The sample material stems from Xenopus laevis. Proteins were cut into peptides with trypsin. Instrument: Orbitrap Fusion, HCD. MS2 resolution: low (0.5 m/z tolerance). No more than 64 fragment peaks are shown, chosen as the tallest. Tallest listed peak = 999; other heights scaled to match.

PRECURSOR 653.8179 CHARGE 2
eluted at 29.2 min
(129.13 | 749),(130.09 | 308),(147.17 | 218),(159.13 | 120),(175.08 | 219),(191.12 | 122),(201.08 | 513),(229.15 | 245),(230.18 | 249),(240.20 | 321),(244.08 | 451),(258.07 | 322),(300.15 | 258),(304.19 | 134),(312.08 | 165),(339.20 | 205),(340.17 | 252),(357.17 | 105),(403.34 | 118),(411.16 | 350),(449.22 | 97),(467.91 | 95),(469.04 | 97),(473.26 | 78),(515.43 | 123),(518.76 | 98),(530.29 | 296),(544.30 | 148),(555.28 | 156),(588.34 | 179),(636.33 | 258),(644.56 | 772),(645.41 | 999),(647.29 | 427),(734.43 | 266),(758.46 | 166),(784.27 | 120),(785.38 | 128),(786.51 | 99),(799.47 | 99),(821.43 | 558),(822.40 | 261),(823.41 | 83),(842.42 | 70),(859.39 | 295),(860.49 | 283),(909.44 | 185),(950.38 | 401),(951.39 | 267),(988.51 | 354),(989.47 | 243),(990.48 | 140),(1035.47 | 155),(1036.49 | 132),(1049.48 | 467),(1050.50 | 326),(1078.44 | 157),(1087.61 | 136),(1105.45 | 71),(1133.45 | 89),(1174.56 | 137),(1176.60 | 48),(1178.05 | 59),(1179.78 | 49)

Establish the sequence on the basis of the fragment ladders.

The 2+ precursor ion, m/z 653.8179, has neutral mass 1305.621 Da.

y series, C-terminal end first, starting from the mass of water plus a proton (19.018):
y1 175.08: +156.06 = R
y2 304.19: +129.11 = E
y3 403.34: +99.15 = V
y5 647.29: +243.95 = a gap, perhaps D + E, or F + P, or L/I + M, or M(+15.99) + P
y6 734.43: +87.14 = S
y7 821.43: +87.00 = S
y8 950.38: +128.95 = E
y9 1049.48: +99.10 = V
Remaining mass between the last y ion and MH+: 257.15 = a gap, perhaps A + W, or E + K/Q, or R + T

Starting from a proton (1.007), the b series reads from the N-terminus:
b2 258.07: +257.06 = a gap, perhaps A + W, or E + K/Q, or R + T
b3 357.17: +99.10 = V

Sequence with mass gaps: [257.06]VESS[243.95]VER.

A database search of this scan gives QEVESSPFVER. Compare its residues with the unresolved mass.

257.06 Da is QE, whose residues add up to 257.101.
243.95 Da is PF, whose residues add up to 244.121.
Peptide mass: 1305.620 Da (calculated).

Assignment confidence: confident
Interpreted peaks: 175.08: y1, 230.18: a2, 258.07: b2, 304.19: y2, 339.20: b3-18, 340.17: b3-17, 357.17: b3, 403.34: y3, 411.16: y7^2, 555.28: b5-18, 644.56: precursor-18^2, 647.29: y5, 734.43: y6, 821.43: y7, 822.40: y7 13C, 950.38: y8, 951.39: y8 13C, 1049.48: y9, 1050.50: y9 13C